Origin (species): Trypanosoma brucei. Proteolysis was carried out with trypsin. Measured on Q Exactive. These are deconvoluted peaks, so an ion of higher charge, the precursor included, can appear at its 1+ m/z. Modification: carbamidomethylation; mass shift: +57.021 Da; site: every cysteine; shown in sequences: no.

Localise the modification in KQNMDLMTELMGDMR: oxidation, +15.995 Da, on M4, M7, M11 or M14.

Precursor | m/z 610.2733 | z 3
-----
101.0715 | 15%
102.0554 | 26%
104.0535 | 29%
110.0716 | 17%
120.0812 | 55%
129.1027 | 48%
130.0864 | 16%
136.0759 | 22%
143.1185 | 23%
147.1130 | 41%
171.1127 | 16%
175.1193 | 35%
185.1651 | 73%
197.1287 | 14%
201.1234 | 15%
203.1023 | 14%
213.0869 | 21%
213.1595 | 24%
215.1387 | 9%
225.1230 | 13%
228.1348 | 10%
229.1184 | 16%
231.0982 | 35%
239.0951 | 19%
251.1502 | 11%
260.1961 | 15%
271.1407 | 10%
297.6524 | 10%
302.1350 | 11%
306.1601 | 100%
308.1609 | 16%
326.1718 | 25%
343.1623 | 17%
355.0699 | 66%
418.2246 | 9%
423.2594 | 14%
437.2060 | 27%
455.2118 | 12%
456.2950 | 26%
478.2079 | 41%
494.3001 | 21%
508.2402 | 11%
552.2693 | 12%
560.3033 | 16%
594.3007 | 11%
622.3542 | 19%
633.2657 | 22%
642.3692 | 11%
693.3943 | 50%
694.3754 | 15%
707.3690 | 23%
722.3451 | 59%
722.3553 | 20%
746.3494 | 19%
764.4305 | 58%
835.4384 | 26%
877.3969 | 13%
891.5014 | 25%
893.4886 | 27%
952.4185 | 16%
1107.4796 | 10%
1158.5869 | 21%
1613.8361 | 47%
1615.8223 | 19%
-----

Supporting ion data: b5 at 633.2657 and b6 at 746.3494. Fit: M4, not M7. Compatible with b5 at 633.2657, b6 at 746.3494 and y8 at 952.4185: M4. Not compatible: M11. Putting the modification on M4 matches y2 at 306.1601, y4 at 478.2079 and b5 at 633.2657; putting it on M14 does not. Site assignment: M4 (KQNM[+15.9949]DLMTELMGDMR).

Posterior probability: 0.99
Assigned peaks:
101.0715,imm(Q)
102.0554,imm(E)
104.0535,imm(M)
175.1193,y1
231.0982,y4-NH3++
306.1601,y2
478.2079,y4
633.2657,b5
746.3494,b6
877.3969,b7
952.4185,y8
1107.4796,b9